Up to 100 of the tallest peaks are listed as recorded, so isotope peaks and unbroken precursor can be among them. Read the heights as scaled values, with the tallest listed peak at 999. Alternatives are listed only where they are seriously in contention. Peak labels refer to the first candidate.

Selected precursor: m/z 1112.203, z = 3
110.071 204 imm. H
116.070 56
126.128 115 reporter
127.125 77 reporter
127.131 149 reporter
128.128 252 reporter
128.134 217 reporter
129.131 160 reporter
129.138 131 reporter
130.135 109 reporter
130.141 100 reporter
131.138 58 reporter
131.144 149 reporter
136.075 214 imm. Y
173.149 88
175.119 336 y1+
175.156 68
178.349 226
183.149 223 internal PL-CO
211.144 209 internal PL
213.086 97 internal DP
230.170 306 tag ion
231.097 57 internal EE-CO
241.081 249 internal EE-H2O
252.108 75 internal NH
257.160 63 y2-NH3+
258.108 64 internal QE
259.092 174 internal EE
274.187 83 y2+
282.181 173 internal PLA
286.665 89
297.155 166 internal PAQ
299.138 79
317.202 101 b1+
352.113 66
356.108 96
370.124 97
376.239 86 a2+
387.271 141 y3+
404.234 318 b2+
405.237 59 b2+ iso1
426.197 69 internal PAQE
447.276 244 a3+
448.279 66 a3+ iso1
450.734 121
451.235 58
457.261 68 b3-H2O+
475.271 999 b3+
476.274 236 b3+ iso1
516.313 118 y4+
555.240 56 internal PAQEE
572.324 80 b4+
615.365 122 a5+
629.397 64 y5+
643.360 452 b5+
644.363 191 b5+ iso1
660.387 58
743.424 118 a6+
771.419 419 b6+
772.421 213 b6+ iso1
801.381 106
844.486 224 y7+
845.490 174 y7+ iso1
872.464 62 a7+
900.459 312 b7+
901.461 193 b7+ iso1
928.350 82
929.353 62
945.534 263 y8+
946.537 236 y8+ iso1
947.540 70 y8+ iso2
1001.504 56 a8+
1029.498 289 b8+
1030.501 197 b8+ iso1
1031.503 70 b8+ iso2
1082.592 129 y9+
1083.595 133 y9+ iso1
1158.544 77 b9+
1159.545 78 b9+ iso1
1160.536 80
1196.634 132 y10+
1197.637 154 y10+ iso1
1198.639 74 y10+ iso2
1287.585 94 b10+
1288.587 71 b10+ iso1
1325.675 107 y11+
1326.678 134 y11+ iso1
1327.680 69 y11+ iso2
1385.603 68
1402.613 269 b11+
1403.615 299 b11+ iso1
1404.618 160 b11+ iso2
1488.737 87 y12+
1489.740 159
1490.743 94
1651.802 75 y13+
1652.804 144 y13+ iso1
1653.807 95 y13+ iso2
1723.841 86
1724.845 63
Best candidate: [TMT6plex]-SSAPAQEEEEDPLAYYENHTSQIEIVR (0.99)
Theoretical neutral mass: 3333.5840 Da; Matched intensity: 87%; Backbone bonds with an ion: 23 of 26; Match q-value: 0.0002; Precursor neutral mass: 3333.587 Da

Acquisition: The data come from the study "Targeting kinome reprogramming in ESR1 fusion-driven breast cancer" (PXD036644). Species listed for the study: Homo sapiens and Mus musculus. Recorded for this sample: material: patient-derived xenograft tumor; clinical group: ER-positive breast cancer; fraction: 05. The sample was digested using trypsin. Fragment spectra were generated by HCD and measured on LTQ Orbitrap.